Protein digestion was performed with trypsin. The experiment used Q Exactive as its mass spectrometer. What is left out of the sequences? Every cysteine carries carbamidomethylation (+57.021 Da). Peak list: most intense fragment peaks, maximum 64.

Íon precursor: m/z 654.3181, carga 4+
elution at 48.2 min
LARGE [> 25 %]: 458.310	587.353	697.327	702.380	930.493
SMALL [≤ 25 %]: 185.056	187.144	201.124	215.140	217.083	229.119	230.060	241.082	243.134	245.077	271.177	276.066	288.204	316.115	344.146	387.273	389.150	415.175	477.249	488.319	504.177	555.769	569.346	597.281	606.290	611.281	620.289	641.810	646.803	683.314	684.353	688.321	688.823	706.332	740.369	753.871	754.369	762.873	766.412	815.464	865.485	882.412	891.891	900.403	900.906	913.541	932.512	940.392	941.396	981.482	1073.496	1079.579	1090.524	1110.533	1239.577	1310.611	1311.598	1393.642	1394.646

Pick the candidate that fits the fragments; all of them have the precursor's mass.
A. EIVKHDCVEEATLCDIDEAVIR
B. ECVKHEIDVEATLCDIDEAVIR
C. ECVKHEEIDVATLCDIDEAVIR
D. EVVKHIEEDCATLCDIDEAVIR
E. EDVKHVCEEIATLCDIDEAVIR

The answer is A. Matched b and y ions stand at 19 for A, 17 for B, 15 for C, 15 for D and 16 for E.

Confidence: very high, 99%
Labelled peaks:
201.124: internal VE-CO
215.140: a2
217.083: internal DE-CO
229.119: internal VE
243.134: b2
245.077: internal DE
271.177: y2-NH3
276.066: internal DC
288.204: y2
316.115: internal DEA
344.146: internal DID
387.273: y3
389.150: internal CVE
458.310: y4
504.177: internal DCVE
555.769: b9²⁺
569.346: y5-H2O
587.353: y5
611.281: b10-H2O²⁺
620.289: b10²⁺
646.803: b11-H2O²⁺
697.327: b12-H2O²⁺
702.380: y6
706.332: b12²⁺
753.871: b13-H2O²⁺
754.369: b13-H2O²⁺+i
762.873: b13²⁺
815.464: y7
882.412: b7
891.891: b15-NH3²⁺
900.403: b15²⁺
900.906: b15²⁺+i
930.493: y8
981.482: b8
1073.496: y9-NH3
1090.524: y9
1110.533: b9
1239.577: b10
1310.611: b11
1393.642: b12-H2O
1394.646: b12-H2O+i